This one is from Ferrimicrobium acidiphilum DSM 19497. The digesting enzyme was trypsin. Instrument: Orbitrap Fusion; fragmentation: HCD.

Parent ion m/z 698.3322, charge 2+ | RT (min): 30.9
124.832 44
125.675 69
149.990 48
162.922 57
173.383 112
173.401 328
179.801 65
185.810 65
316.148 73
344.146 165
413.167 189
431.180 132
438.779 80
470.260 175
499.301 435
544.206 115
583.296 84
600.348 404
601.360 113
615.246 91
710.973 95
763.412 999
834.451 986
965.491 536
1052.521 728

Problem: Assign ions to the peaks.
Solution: y5 = 499.301 | y6 +T = 600.348 | y7 +Y = 763.412 | y8 +A = 834.451 | y9 +M = 965.491 | y10 +S = 1052.521 | b3 +DDL = 344.146 | b4 +S = 431.180 | b4-H2O = 413.167 | b5-H2O = 544.206 | b6-H2O = 615.246 | a3 = 316.148

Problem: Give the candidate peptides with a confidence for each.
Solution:
1. DDLSMAYTPGVAR - 0.99

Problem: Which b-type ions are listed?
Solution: b3 and b4.

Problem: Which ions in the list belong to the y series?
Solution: y5, y6, y7, y8, y9 and y10.